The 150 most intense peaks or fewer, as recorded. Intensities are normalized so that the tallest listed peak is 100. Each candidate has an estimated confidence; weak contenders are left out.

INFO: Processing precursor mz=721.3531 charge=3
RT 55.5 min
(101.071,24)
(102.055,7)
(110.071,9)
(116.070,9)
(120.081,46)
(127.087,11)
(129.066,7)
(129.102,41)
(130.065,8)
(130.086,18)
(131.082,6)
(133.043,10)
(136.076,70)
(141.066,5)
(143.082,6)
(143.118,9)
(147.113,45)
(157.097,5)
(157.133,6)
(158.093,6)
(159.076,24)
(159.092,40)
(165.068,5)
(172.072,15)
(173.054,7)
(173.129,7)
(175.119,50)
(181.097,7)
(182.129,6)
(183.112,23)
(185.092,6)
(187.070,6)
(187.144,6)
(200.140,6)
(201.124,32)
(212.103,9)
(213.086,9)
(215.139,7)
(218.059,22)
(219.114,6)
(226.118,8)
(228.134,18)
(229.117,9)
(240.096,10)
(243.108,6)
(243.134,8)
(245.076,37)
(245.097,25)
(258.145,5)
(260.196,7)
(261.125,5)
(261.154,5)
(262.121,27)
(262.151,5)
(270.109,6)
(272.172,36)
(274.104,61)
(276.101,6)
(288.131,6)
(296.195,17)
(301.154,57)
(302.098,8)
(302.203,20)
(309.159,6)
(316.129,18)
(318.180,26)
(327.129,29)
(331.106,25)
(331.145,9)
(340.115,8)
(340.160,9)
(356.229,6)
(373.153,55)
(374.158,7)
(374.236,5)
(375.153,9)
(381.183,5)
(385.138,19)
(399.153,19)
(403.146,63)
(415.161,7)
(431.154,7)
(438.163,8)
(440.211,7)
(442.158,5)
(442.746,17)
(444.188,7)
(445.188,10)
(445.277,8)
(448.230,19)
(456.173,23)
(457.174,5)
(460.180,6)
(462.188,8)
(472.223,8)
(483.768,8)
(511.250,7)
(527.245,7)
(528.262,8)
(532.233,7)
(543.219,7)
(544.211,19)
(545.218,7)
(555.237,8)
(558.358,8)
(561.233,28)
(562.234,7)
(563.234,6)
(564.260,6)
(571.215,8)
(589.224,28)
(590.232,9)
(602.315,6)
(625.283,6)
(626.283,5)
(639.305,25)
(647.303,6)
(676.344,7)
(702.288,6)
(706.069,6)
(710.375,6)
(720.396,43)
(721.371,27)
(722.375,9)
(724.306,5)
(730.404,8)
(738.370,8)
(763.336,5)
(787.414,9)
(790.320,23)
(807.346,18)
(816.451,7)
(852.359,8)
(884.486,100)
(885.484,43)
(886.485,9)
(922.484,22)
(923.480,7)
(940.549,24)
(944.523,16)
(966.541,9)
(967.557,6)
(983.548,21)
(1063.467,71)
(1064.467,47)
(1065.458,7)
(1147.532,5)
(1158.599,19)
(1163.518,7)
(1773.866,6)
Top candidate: C(+57.02)GINYQAPM(+15.99)QVPGGDLAQVK 99%
Calculated mass: 2161.0296 Da
Share of listed intensity explained: 28%
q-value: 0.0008
Organism: Phaeodactylum tricornutum
Observed mass: 2161.037 Da
Matched peaks:
immonium Q	101.071
y1-H2O	129.102
y1-NH3	130.086
a1	133.043
immonium Y	136.076
y1	147.113
PGG internal	212.103
b2	218.059
PGGD internal	327.129
b3	331.145
y3-H2O	356.229
PM(+15.99)Q internal	373.153
PM(+15.99)Q internal M+1	374.158
y3	374.236
PGGDL internal	440.211
y9++	442.746
QAPM(+15.99) internal	444.188
b4	445.188
y4	445.277
PM(+15.99)QV internal	472.223
y10-NH3++	483.768
PGGDLA internal	511.250
y5	558.358
y7	730.404
b7-NH3	790.320
b7	807.346
y9	884.486
y9 M+1	885.484
y9 M+2	886.485
y10-NH3	966.541
y10	983.548

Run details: Sample organism: Phaeodactylum tricornutum. Experimental condition: strain: Pt1 CCMP2561; material: cells; time: 7 days. The peptides result from digestion with trypsin. Fragmentation: HCD; instrument: Q Exactive HF.